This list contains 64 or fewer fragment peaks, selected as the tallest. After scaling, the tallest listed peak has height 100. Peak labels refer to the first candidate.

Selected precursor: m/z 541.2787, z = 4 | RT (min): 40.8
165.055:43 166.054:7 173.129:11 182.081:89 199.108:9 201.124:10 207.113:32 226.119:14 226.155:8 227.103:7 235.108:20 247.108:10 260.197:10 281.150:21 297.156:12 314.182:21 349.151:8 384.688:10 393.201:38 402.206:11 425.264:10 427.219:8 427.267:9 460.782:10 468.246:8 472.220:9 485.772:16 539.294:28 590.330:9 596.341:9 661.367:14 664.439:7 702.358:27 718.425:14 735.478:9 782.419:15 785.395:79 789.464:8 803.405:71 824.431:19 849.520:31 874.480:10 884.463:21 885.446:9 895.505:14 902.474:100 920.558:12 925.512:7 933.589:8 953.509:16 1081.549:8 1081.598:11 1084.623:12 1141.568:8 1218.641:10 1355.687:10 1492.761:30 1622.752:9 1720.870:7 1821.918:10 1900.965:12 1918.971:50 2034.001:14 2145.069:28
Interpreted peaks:
1918.971,y15
1492.761,y11
782.419,y6
2034.001,y16
226.119,b2-H2O
895.505,y7
1900.965,y15-H2O
1218.641,y9
1821.918,y14
596.341,y5
427.219,DPTL internal
1081.549,precursor(2+)
468.246,y4
227.103,b2-NH3
1720.870,y13
Possible sequences:
1. KDPTLDHHWHLWKKTYG	high
Elemental formula: C102H144N28O25; Monoisotopic mass: 2161.0857 Da; Explained intensity: 18%; Source protein: Cathepsin S (CTSS, P25774); Precursor neutral mass: 2161.086 Da

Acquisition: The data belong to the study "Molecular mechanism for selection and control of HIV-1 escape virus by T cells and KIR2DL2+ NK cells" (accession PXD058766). Species listed for the study: Homo sapiens and Human immunodeficiency virus 1. Conditions of this sample: strain: CD4.221-C*12:02; material: B lymphoblastoid cells; treatment: HIV-1 NL4-3 PolV472A infection; genotype: virus Pol V472A mutant; time: 3 days post infection; extract: HLA class I peptides (W6/32 immunoprecipitation); fraction: even fraction pool. Digestion protocol: none (no protease). Measurements were performed with Q Exactive HF as the instrument.